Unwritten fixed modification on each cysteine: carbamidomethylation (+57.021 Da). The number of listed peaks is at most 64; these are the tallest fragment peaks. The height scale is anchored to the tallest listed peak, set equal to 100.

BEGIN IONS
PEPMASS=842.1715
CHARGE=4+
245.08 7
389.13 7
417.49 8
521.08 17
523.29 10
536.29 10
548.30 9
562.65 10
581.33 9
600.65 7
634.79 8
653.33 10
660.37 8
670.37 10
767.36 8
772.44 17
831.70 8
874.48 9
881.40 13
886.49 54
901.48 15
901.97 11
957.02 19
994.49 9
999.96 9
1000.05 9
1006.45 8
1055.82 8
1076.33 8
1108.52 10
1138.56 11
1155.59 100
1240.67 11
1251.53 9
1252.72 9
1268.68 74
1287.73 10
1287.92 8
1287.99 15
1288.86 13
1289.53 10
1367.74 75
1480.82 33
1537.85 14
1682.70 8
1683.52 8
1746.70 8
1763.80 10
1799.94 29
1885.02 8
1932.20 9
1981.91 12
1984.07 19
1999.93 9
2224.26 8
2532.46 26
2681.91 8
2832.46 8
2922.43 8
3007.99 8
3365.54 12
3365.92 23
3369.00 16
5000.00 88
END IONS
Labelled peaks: y_4 523.29 | y_6 +DE 767.36 | y_7 +N 881.40 | y_8 +L 994.49 | y_9 +N 1108.52 | y_10^2 +C 634.79 | y_17^2 999.96 | b_7 772.44 | b_8 +N 886.49 | b_11 +PGD 1155.59 | b_12 +L 1268.68 | b_13 +V 1367.74 | b_14 +L 1480.82 | b_15 +G 1537.85 | b_17 +FD 1799.94 | b_17^3 600.65 | b_18^2 +L 957.02 | b_19 +A 1984.07 | y_10-NH3 1251.53 | y_17-NH3 1981.91 | b_11-NH3 1138.56 | a_12 1240.67 | internal DE 245.08
Peptide matches:
#1 THLGHLLNPGDLVLGFDLANCNLNDEYVNK	99%
PTMs: only the fixed ones; Monoisotopic mass: 3364.6510 Da; Precursor error: +1.7 ppm; Matched intensity: 53%; Backbone bonds with an ion: 16 of 29; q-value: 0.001; Protein match: 60S ribosomal export protein NMD3 (Nmd3, Q99L48); Measured neutral mass: 3364.657 Da; Order taken from the database: T1-L7, P9-D11, F16-D17, D25-E26, Y27-K30

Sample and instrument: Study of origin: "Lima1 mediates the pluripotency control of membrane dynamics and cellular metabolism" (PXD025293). Sample species: Mus musculus. Conditions of this sample: treatment: proximity-dependent biotinylation of Lima1 interactors; extract: anti-biotin antibody enrichment of biotinylated peptides. The protease here was trypsin. Acquired on timsTOF Pro. Charge deconvolution was applied to those fragments whose charge was readable.